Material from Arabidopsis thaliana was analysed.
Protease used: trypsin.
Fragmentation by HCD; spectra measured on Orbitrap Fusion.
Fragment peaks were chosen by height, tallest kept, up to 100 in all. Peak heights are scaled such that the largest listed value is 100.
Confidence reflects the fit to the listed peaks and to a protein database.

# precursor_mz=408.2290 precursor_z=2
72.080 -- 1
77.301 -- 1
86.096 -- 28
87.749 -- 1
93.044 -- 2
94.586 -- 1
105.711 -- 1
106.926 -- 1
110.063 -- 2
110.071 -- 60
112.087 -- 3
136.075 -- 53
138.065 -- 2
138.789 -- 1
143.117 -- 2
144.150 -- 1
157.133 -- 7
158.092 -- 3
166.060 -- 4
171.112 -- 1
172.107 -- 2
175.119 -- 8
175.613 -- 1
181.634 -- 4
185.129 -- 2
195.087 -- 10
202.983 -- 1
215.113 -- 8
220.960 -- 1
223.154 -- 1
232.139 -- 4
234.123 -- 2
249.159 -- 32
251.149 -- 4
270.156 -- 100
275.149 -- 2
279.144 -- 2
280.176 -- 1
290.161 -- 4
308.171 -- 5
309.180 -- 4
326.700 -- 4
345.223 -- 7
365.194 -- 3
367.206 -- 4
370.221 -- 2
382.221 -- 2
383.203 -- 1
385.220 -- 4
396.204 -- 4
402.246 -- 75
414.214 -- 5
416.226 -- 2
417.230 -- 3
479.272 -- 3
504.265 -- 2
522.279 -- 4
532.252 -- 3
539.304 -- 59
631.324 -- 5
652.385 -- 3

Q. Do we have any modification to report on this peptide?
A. No modifications to list.

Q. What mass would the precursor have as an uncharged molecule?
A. Multiplying (m/z − 1.00728) by 2 gives a neutral mass of 814.443 Da.

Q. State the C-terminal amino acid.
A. That is arginine (R).

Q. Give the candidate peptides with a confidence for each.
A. YIHGIGR
How sure: 0.99

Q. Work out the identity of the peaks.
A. 270.156 y5++, 402.246 y4, 110.071 imm. H, 539.304 y5, 136.075 imm. Y, 249.159 a2, 86.096 imm. L/I, 195.087 int HG, 175.119 y1, 215.113 y2-NH3, 345.223 y3, 414.214 b3, 308.171 int IHG, 396.204 b3-H2O, 385.220 y4-NH3, 232.139 y2, 251.149 int IH, 522.279 y5-NH3, 326.700 y6++, 158.092 y1-NH3, 365.194 int HGIG, 112.087 imm. R-NH3, 652.385 y6, 143.117 int GI-CO, 223.154 int IH-CO, 171.112 int GI

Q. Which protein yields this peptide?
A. Small ribosomal subunit protein uS13c (RPS13, P42732), residues 67 to 73; the same sequence is also encoded elsewhere (other genes: 1).

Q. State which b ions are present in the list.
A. b3.

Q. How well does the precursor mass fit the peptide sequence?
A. The calculated m/z equals 408.2298; accordingly, the error equals -1.9 ppm.

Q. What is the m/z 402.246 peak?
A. m/z 402.246, ion y4, the last 4 residues (GIGR), charge 1+.